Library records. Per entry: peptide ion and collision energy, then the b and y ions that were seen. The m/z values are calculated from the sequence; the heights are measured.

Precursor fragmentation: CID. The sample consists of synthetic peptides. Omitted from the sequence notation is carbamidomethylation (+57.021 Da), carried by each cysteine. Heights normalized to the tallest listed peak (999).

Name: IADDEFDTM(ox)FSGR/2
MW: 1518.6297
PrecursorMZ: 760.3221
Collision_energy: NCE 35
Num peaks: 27
232.140 60 y2
300.155 70 b3
319.172 140 y3
357.666 60 y6++
415.182 160 b4
466.241 410 y4
488.713 70 y8++
544.225 200 b5
553.235 50 y9++
610.748 100 y10++
613.276 310 y5
668.262 170 y11++
691.293 180 b6
703.780 210 y12++
714.324 490 y6
806.320 250 b7
829.351 679 y7
907.368 100 b8
976.419 999 y8
1054.403 170 b9
1105.462 300 y9
1201.472 160 b10
1220.489 140 y10
1288.504 100 b11
1335.516 250 y11
1345.525 30 b12
1406.553 40 y12

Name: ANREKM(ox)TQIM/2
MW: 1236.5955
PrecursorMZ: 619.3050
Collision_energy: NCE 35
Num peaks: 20
263.142 90 y2
342.188 112 b3
373.684 56 b6++
384.193 11 y6++
391.201 22 y3
424.208 56 b7++
448.714 90 y7++
471.231 326 b4
488.237 314 b8++
492.249 45 y4
526.765 135 y8++
544.779 999 b9++
583.786 79 y9++
599.326 281 b5
639.284 34 y5
746.361 225 b6
767.379 56 y6
847.409 79 b7
896.422 348 y7
975.468 168 b8

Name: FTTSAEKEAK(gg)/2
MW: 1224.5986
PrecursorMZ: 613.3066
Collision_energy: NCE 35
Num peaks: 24
249.123 170 b2
261.156 659 y1
332.193 480 y2
350.171 40 b3
359.690 10 y5++
383.193 30 b7++
395.209 30 y6++
437.203 60 b4
438.725 50 y7++
461.235 110 y3
483.232 70 b9++
489.249 709 y8++
508.240 140 b5
539.772 280 y9++
589.330 470 y4
637.283 80 b6
718.373 759 y5
765.378 110 b7
789.410 460 y6
876.442 719 y7
894.420 280 b8
965.457 999 b9
977.490 679 y8
1078.537 130 y9

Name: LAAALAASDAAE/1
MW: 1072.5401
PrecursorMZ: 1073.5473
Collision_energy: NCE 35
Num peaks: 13
327.203 10 b4
440.287 20 b5
511.324 110 b6
563.231 30 y6
582.361 200 b7
634.268 70 y7
669.393 70 b8
747.352 40 y8
784.420 430 b9
818.389 20 y9
855.457 909 b10
889.426 20 y10
926.494 999 b11

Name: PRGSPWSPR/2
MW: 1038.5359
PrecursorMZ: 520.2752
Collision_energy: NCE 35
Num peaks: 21
175.119 111 y1
254.161 305 b2
272.172 153 y2
273.145 28 y4++
311.183 42 b3
321.672 97 y5++
341.177 28 b6++
359.204 83 y3
365.188 14 y6++
384.693 28 b7++
398.215 97 b4
433.219 55 b8++
471.749 250 y8++
495.267 28 b5
545.283 42 y4
642.336 291 y5
681.347 236 b6
729.368 125 y6
768.379 416 b7
786.389 999 y7
865.432 69 b8

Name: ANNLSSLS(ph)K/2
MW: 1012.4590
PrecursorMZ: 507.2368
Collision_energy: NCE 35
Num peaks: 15
186.087 200 b2
300.130 170 b3
301.133 20 y5++
314.111 90 y2
413.214 470 b4
414.697 120 y7++
427.195 60 y3
471.718 50 y8++
500.246 60 b5
514.227 80 y4
587.278 10 b6
601.259 999 y5
700.362 30 b7
714.343 200 y6
828.386 290 y7

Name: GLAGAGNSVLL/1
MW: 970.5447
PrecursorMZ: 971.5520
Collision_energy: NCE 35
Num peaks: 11
370.208 48 b5
427.230 32 b6
541.273 95 b7
545.329 16 y5
602.351 79 y6
628.305 111 b8
673.388 95 y7
727.373 682 b9
730.409 333 y8
801.446 365 y9
840.457 999 b10

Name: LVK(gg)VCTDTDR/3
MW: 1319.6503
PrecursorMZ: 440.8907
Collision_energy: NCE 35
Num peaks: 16
213.160 100 b2
277.687 20 b4++
290.146 10 y2
304.138 30 y5++
357.702 120 b5++
384.153 80 y6++
391.194 70 y3
408.226 30 b6++
455.298 30 b3
465.739 50 b7++
506.221 100 y4
554.756 999 y8++
604.290 80 y9++
607.268 130 y5
714.397 20 b5
767.299 20 y6

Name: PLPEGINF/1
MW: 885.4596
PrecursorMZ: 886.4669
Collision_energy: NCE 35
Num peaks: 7
437.239 40 b4
494.261 70 b5
579.277 70 y5
607.345 180 b6
676.330 999 y6
721.388 100 b7
789.414 20 y7

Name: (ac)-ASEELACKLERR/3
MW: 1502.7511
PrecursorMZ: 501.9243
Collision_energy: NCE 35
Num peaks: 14
166.114 40 y2++
201.087 20 b2
330.130 10 b3
331.220 20 y2
431.240 40 y6++
459.172 40 b4
466.758 130 y7++
523.300 170 y8++
587.822 350 y9++
643.293 40 b6
652.343 170 y10++
665.327 20 b11++
695.859 999 y11++
1173.546 20 b10

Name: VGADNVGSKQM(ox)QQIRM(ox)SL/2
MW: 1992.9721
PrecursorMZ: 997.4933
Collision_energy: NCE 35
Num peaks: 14
522.270 143 y4
635.354 71 y5
814.912 143 b15++
826.416 642 y14++
828.421 143 b9
888.430 143 b16++
891.472 214 y7
931.946 214 b17++
947.959 214 y17++
956.480 999 b10
1103.515 143 b11
1166.566 143 y9
1438.714 214 y12
1472.716 71 b14

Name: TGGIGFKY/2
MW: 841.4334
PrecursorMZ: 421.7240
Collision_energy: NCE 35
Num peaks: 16
159.076 90 b2
182.081 230 y1
216.098 140 b3
310.176 100 y2
329.182 380 b4
331.187 20 b7++
342.689 30 y6++
371.200 10 y7++
386.203 40 b5
457.245 80 y3
514.266 999 y4
533.272 110 b6
627.350 60 y5
661.367 250 b7
684.372 220 y6
741.393 50 y7